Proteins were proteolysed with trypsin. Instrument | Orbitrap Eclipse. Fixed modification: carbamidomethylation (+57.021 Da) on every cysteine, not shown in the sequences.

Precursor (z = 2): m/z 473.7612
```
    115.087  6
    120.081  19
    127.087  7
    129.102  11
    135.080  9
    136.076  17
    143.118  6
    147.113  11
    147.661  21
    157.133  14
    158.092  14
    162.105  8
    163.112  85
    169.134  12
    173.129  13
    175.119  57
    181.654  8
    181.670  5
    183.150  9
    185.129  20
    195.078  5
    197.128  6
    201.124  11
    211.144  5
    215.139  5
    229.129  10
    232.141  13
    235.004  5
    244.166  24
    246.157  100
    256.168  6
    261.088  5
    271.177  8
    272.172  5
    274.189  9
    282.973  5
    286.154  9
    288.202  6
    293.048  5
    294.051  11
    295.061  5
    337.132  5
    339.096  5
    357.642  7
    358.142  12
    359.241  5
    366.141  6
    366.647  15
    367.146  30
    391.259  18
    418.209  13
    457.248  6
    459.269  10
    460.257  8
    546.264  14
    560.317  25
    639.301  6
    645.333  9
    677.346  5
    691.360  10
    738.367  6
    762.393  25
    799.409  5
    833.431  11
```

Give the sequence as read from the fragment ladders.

The neutral mass is 945.508 Da for the 2+ precursor at m/z 473.7612.

y-ion series, C-terminus onward, starting at 19.018 (water plus a proton):
y1 175.119: +156.101 = R
y2 246.157: +71.038 = A
y? 459.269: +213.112 = a gap consistent with G + R, or N + V
y? 560.317: +101.048 = T
y? 691.360: +131.043 = M
y? 762.393: +71.033 = A
y? 833.431: +71.038 = A
Subtracting the last y ion from MH+: 113.08 = L/I

b ions read from the N-terminal end; the starting point is a proton (1.007):
b2 185.129: +184.122 = a gap consistent with A + L/I
b3 256.168: +71.039 = A

Partial sequence: LAAMT[213.112]AR. Mass does not tell L from I, so L stands for either.

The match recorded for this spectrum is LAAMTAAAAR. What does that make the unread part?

AAA weighs 213.111, for the gap of 213.112.
Its calculated mass is 945.507 Da, and the precursor gives 945.508.

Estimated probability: 0.99
Identified fragments:
175.119	y1
246.157	y2
459.269	y5
560.317	y6
691.360	y7
762.393	y8
833.431	y9
185.129	b2
256.168	b3
158.092	y1-NH3
229.129	y2-NH3
157.133	a2